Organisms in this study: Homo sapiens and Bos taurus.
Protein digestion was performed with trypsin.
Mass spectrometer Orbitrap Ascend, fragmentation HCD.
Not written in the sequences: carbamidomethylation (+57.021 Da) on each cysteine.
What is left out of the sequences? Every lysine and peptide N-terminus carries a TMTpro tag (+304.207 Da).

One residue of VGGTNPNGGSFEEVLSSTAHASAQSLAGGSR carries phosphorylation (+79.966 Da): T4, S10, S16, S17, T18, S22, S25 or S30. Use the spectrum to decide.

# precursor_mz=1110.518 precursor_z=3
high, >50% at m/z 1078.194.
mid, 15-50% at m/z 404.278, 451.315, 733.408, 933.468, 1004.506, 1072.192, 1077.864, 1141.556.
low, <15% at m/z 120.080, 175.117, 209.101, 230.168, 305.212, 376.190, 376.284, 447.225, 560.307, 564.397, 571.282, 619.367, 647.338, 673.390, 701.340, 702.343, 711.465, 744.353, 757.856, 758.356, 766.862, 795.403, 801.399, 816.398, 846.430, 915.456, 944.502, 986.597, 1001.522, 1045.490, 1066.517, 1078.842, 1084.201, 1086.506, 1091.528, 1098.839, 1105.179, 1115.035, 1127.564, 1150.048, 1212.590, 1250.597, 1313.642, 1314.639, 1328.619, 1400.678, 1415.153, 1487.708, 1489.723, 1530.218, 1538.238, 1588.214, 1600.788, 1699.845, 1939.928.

site: S10 | peptide: VGGTNPNGGS(+79.97)FEEVLSSTAHASAQSLAGGSR. b4 at 619.367, b5 at 733.408 and b7 at 944.502 can be explained by S10 but not by T4. The ions y16 at 1487.708, y17 at 1600.788 and y18 at 1699.845 fit S10 and not S16. Supporting ion data: y15 at 1400.678, y16 at 1487.708 and y17 at 1600.788. Fit: S10, not S17.

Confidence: 0.99
Peak assignments:
120.080	imm. F
175.117	y1
209.101	int AH
305.212	intact tag
376.190	y4
376.284	a1
404.278	b1
447.225	y5
560.307	y6
571.282	y12²⁺
619.367	b4
647.338	y7
733.408	b5
744.353	y16²⁺
846.430	y9
915.456	y10-H2O
933.468	y10
944.502	b7
1001.522	b8
1004.506	y11
1077.864	prec-H3PO4³⁺
1127.564	b10-H3PO4
1141.556	y12
1150.048	b21-H3PO4²⁺
1212.590	y13
1313.642	y14
1314.639	y14+i
1400.678	y15
1487.708	y16
1600.788	y17
1699.845	y18
1939.928	y20-H2O